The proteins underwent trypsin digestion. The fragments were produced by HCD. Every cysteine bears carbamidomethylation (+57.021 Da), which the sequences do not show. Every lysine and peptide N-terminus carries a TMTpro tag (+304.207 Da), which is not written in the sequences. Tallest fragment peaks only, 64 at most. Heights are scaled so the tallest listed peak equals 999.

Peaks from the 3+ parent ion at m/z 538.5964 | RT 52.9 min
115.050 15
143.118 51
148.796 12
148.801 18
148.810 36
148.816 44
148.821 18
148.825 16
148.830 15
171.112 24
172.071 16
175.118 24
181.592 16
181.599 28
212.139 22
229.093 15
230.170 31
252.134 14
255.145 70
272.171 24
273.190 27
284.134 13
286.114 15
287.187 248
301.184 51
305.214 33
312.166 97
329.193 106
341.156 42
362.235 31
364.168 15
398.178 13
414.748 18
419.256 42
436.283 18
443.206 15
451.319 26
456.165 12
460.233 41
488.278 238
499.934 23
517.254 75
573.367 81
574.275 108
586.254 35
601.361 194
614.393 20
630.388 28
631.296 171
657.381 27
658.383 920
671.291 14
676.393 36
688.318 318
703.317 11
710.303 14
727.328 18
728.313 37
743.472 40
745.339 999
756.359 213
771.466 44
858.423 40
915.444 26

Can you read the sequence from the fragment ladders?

The precursor sits at m/z 538.5964 with charge 3+, so the neutral mass is 1612.767 Da.

The y series goes from the C-terminus, and its starting value is water plus a proton (19.018):
y1 175.118: +156.100 = R
y2 272.171: +97.053 = P
y3 329.193: +57.022 = G
y4 460.233: +131.040 = M
y5 517.254: +57.021 = G
y6 574.275: +57.021 = G
y7 631.296: +57.021 = G
y8 688.318: +57.022 = G
y9 745.339: +57.021 = G
y10 858.423: +113.084 = L/I
y11 915.444: +57.021 = G
Delta (MH+ - last y): 698.33 = an unresolved gap

b ladder from the N-terminus, baseline proton = 1.007:
b1 362.235: +361.228 = G with the terminal +304.21
b2 419.256: +57.021 = G
b3 586.254: +166.998 = S(+79.97)
b5 756.359: +170.105 = a gap that fits A + V, or G + L/I (order open)

The complement of y 915.444 lies 113.08 from b 586.254: L/I

The peptide comes out as GGS[+79.9663]LGLGGGGGMGPR, calculated mass 1612.772 Da. The mass differences alone cannot distinguish L from I.

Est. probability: 99%
Assignments: 175.118 = y1, 272.171 = y2, 329.193 = y3, 460.233 = y4, 517.254 = y5, 574.275 = y6, 631.296 = y7, 688.318 = y8, 745.339 = y9, 858.423 = y10, 915.444 = y11, 362.235 = b1, 419.256 = b2, 586.254 = b3, 756.359 = b5, 255.145 = y2-NH3, 312.166 = y3-NH3, 443.206 = y4-NH3, 671.291 = y8-NH3, 728.313 = y9-NH3, 488.278 = b3-H3PO4, 601.361 = b4-H3PO4, 658.383 = b5-H3PO4, 771.466 = b6-H3PO4, 115.050 = internal GG, 143.118 = internal LG-CO, 171.112 = internal LG, 172.071 = internal GGG, 229.093 = internal GGGG, 305.214 = whole tag